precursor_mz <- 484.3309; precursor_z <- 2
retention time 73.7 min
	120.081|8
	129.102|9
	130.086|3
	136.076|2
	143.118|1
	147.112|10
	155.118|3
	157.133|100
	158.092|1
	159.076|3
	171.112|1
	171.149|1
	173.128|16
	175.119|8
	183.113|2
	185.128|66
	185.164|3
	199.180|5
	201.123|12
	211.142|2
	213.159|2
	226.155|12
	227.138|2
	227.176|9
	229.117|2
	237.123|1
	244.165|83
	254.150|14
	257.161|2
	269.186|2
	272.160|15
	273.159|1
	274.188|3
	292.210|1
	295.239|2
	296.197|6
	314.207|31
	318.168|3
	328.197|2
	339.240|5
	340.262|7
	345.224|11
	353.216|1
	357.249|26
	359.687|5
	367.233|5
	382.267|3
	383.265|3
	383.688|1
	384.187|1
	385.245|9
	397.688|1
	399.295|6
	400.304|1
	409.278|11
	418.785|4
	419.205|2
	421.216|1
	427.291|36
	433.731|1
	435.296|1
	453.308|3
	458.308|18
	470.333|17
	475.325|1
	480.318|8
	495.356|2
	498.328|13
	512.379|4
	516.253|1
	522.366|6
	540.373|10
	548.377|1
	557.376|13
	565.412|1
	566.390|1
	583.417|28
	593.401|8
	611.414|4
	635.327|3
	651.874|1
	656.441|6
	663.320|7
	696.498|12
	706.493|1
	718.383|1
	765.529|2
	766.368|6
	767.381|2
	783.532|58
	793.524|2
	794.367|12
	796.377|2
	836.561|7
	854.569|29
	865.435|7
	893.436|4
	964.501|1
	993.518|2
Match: TGLLLLPLK
Probability: 55%
Runners-up: TGLLLLLPK - 40%
These differ by one swap of neighbours.
Annotated peaks for the first candidate: 129.102: y1-18; 130.086: y1-17; 147.112: y1; 159.076: b2; 244.165: a3; 254.150: b3-18; 272.160: b3; 292.210: y5^2+; 339.240: y3-18; 340.262: int LLL; 357.249: y3; 367.233: b4-18; 385.245: b4; 453.308: y4-17; 470.333: y4; 475.325: parent-18^2+; 480.318: b5-18; 498.328: b5; 566.390: y5-17; 583.417: y5; 593.401: b6-18; 611.414: b6; 696.498: y6
Likely co-fragmented peptide: FDRPFMVVIAVR [z=3] - 175.119: y1; 274.188: y2; 345.224: y3; 419.205: b3; 458.308: y4; 516.253: b4; 557.376: y5; 656.441: y6; 663.320: b5; 794.367: b6; 893.436: b7

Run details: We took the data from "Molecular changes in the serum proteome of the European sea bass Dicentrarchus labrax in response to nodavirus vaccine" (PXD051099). The sample was prepared from Dicentrarchus labrax. Recorded for this sample: material: blood serum. The protease used was trypsin. Data were collected on Orbitrap Exploris 480.